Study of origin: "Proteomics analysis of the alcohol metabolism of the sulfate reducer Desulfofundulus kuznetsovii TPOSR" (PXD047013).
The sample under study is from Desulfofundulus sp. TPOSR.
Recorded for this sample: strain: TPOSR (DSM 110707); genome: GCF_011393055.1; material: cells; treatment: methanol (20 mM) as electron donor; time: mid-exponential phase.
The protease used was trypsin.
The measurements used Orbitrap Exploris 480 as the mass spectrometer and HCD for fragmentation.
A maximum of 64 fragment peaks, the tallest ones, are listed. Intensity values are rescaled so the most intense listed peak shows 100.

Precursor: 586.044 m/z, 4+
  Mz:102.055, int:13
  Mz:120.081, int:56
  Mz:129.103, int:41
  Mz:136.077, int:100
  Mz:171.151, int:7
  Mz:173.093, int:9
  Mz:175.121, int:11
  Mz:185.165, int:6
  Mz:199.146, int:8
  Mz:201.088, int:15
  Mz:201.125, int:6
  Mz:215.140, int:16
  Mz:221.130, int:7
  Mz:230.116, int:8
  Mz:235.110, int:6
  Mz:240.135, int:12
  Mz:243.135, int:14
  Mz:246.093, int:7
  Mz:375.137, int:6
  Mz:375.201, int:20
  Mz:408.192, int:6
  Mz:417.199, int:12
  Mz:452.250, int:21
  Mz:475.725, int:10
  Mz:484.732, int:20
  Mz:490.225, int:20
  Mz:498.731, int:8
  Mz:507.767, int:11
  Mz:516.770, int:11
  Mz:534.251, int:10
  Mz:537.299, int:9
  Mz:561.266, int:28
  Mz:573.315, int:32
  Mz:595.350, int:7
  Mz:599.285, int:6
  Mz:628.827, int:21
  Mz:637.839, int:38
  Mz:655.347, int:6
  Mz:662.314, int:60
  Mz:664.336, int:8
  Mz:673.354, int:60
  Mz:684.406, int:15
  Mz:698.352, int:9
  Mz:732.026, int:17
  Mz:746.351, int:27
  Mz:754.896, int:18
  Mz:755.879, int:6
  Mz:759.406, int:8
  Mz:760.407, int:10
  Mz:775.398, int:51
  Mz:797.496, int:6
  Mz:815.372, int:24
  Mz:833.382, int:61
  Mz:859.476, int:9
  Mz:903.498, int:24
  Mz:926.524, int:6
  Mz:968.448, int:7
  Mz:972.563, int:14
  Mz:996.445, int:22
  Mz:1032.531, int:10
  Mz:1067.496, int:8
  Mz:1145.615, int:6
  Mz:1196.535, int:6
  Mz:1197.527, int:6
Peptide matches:
1. FTRPEDSYAELEKLTADAER | confident
Modified residues: none | Monoisotopic mass: 2340.1234 Da | Backbone bonds with an ion: 15 of 19 | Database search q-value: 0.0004 | Precursor neutral mass: 2340.147 Da | Order not shown by the fragments: R3-D6, A18-E19
Ions assigned: 175.12 y1; 375.20 y3; 490.23 y4; 561.27 y5; 662.31 y6; 775.40 y7; 903.50 y8; 452.25 y8²⁺; 1032.53 y9; 516.77 y9²⁺; 1145.62 y10; 573.32 y10²⁺; 637.84 y11²⁺; 673.35 y12²⁺; 754.90 y13²⁺; 698.35 y18³⁺; 732.03 y19³⁺; 746.35 b6; 833.38 b7; 417.20 b7²⁺; 996.45 b8; 498.73 b8²⁺; 1067.50 b9; 534.25 b9²⁺; 1196.54 b10; 507.77 y9-H2O²⁺; 628.83 y11-H2O²⁺; 664.34 y12-H2O²⁺; 243.14 b4-NH3²⁺; 815.37 b7-H2O; 408.19 b7-H2O²⁺; 221.13 a2; 968.45 a8; 173.09 TA internal; 201.09 AE internal; 215.14 LT internal; 235.11 YA internal; 102.06 imm(E); 120.08 imm(F); 136.08 imm(Y); 1197.53 b10 iso1